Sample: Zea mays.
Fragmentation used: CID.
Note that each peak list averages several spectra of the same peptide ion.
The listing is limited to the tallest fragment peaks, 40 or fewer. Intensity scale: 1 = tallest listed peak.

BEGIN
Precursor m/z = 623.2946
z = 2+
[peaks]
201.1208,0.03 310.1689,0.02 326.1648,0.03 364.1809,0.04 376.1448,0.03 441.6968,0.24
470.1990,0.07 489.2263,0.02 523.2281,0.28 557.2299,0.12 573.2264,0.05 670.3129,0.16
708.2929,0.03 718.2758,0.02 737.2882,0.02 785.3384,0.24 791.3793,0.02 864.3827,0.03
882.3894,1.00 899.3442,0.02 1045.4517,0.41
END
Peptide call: TVYPDLSC(cam)YK
Probability correct: 99%
Modified residues: carbamidomethylation on C8
Molecular formula: C56H84N12O18S
Monoisotopic mass: 1244.5747 Da
Explained intensity: 96%
Cleavages seen: 7 of 9
Peak annotations: 310.1689 y2, 470.1990 y3, 557.2299 y4, 670.3129 y5, 785.3384 y6, 882.3894 y7, 441.6968 y7^2, 1045.4517 y8, 523.2281 y8^2, 201.1208 b2, 364.1809 b3, 864.3827 y7-H2O, 326.1648 internal-PDL, 376.1448 internal-YPD, 489.2263 internal-YPDL, 573.2264 internal-PDLSC(cam)